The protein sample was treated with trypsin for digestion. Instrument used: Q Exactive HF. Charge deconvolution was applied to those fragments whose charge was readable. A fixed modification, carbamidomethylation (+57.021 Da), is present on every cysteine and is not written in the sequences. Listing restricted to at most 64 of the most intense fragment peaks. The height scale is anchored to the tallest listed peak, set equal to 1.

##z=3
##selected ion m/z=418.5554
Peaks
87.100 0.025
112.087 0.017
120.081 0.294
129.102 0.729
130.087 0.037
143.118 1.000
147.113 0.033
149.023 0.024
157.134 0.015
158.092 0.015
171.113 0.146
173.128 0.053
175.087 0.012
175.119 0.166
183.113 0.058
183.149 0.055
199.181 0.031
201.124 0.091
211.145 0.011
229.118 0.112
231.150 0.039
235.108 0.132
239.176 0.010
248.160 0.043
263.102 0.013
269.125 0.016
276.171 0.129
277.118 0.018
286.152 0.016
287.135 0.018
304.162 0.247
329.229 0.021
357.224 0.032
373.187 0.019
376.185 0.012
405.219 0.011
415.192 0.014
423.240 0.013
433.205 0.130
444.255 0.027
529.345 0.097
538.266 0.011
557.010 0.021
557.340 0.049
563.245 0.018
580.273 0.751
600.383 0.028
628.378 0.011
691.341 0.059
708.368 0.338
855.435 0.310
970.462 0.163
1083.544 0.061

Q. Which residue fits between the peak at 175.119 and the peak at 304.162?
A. Spacing 129.043 -> glutamate (E), residue mass 129.043.

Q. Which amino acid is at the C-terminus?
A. Arginine (R).

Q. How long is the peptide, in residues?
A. Residues: 10.

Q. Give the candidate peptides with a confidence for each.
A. GLLDFKFEER
Certainty: secure, 99%
Runners-up: -

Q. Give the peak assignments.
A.
  175.119 y1
  304.162 y2
  433.205 y3
  580.273 y4
  708.368 y5
  855.435 y6
  970.462 y7
  1083.544 y8
  171.113 b2
  158.092 y1-NH3
  286.152 y2-H2O
  287.135 y2-NH3
  415.192 y3-H2O
  563.245 y4-NH3
  691.341 y5-NH3
  143.118 a2
  201.124 LD-CO internal
  229.118 LD internal
  235.108 DF-CO internal
  263.102 DF internal
  276.171 FK internal
  277.118 FE internal
  376.185 LDF internal
  423.240 FKF internal
  538.266 DFKF internal
  112.087 imm(R-NH3)
  120.081 imm(F)

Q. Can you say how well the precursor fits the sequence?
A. The calculated m/z equals 418.5557; accordingly, the error equals -0.7 ppm.

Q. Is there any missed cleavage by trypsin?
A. No cut occurred after K6, so the count is 1.

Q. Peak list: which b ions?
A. b2.